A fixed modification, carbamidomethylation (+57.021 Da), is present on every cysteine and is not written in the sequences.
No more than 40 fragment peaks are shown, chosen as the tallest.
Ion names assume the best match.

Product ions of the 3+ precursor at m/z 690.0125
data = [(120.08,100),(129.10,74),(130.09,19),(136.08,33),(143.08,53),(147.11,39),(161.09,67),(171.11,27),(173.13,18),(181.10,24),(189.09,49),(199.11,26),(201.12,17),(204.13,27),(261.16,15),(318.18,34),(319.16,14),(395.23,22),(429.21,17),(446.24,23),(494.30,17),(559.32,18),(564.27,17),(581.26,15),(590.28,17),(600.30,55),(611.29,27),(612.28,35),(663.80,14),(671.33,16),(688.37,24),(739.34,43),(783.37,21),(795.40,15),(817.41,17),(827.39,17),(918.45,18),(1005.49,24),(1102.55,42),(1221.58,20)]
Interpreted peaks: none
Peptide call: no peptide assigned

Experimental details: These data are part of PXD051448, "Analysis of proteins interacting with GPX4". Biological source: Homo sapiens. The sample: strain: A375; material: cell lysate; genotype: empty vector; extract: anti-Flag immunoprecipitation. The proteins were cleaved with trypsin. Precursors were fragmented using HCD; instrument: LTQ Orbitrap.